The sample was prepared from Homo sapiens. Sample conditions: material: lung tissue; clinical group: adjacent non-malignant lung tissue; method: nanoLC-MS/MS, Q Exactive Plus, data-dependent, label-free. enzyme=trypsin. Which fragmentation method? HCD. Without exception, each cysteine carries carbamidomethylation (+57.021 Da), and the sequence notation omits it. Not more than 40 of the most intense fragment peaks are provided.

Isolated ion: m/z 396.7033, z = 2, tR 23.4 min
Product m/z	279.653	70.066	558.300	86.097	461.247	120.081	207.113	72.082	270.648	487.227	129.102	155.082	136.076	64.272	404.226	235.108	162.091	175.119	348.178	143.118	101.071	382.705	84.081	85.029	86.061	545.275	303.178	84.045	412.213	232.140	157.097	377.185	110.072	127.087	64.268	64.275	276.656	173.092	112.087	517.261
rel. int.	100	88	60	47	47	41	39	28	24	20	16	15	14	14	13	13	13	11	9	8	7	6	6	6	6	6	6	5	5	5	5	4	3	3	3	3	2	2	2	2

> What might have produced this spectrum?
1) FSPGTAGR [99%]

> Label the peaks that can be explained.
70.07: imm. P
112.09: imm. R-NH3
120.08: imm. F
127.09: int PG-CO
155.08: int PG
173.09: int TA
175.12: y(1)
207.11: a(2)
232.14: y(2)
235.11: b(2)
270.65: y(6)-H2O(2+)
279.65: y(6)(2+)
303.18: y(3)
404.23: y(4)
461.25: y(5)
558.30: y(6)

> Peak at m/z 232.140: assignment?
mz=232.140; ion=y(2); description=the last 2 residues (GR), charge 1+

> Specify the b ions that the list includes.
b2.

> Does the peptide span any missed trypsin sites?
No missed cleavages.